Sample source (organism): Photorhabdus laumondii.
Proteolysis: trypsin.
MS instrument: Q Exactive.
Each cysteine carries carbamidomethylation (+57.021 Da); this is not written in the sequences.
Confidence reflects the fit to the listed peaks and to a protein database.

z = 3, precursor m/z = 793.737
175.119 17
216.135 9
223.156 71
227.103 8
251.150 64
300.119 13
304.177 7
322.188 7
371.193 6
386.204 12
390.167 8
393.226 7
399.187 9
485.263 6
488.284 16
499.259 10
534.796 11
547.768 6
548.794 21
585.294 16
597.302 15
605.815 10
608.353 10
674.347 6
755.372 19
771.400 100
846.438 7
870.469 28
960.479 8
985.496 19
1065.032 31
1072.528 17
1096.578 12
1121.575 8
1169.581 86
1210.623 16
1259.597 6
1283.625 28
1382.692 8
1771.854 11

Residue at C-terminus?
R (arginine).

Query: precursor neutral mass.
In daltons, 2378.189, from (m/z − 1.00728) × 3.

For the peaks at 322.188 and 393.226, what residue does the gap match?
Delta = 71.038; match: alanine (A) (residue mass 71.037).

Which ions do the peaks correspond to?
175.119 (y1) | 216.135 (int. SK) | 223.156 (a2) | 227.103 (int. PE) | 251.150 (b2) | 300.119 (int. PSD) | 304.177 (b3-H2O) | 322.188 (b3) | 386.204 (y7(2+)) | 390.167 (int. PEY) | 393.226 (b4) | 399.187 (int. PSDV) | 488.284 (y4) | 499.259 (b9(2+)) | 548.794 (b10(2+)) | 585.294 (y11(2+)) | 597.302 (b11-NH3(2+)) | 605.815 (b11(2+)) | 608.353 (b6) | 674.347 (y6) | 755.372 (b14(2+)) | 771.400 (y7) | 870.469 (y8) | 985.496 (y9) | 1065.032 (y20(2+)) | 1072.528 (y10) | 1096.578 (b10) | 1121.575 (y21(2+)) | 1169.581 (y11) | 1210.623 (b11) | 1283.625 (y12) | 1382.692 (y13) | 1771.854 (y16)

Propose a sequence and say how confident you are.
1) HIAASKPEYVNPSDVPADVVDR (confidence 99%)

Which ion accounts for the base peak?
m/z 771.400 is identified as y7, representing the last 7 residues (PADVVDR), charge 1+.

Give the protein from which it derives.
Elongation factor Ts (tsf, Q7N8P6), residues 174 to 195.